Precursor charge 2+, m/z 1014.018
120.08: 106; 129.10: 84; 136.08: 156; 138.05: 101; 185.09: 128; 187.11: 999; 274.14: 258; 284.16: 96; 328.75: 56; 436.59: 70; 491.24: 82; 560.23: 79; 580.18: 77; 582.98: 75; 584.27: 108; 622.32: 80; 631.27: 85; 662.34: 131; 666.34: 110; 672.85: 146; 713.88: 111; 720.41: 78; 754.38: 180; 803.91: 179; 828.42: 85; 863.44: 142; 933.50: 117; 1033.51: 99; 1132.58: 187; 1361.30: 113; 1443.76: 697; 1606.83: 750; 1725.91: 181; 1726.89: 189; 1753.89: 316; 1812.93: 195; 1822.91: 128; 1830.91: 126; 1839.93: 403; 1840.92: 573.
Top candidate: VPSPYEVRGFPTIYFSPA, strong
Elemental formula: C98H139N21O26; Calculated monoisotopic mass: 2026.0200 Da; Matched intensity: 69%; Bond coverage: 7 of 17; Source protein: Protein disulfide-isomerase A3 (PDIA3, P30101); Taxon: Homo sapiens; Order not shown by the fragments: V1-P2, P4-F10, P11-I13, P17-A18
Fragment matches: 120.08 [imm(F)] | 136.08 [imm(Y)] | 185.09 [internal-PS] | 187.11 [y2] | 274.14 [y3] | 284.16 [b3] | 584.27 [y5] | 622.32 [internal-PTIYF] | 754.38 [b7-H2O] | 803.91 [b14++] | 863.44 [y15-H2O++] | 1132.58 [b10] | 1443.76 [b13] | 1606.83 [b14] | 1753.89 [b15] | 1812.93 [a16] | 1822.91 [b16-H2O] | 1830.91 [y16] | 1840.92 [b16]

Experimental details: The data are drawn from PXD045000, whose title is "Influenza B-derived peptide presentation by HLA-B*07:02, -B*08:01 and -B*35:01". The sample analysed here came from Homo sapiens. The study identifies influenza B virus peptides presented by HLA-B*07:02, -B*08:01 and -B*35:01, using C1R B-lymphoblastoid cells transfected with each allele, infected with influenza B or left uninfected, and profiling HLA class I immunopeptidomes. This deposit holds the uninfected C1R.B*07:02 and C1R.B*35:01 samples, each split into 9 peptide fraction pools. Note that the peptides were measured with no protease digestion. Source instrument: Q Exactive.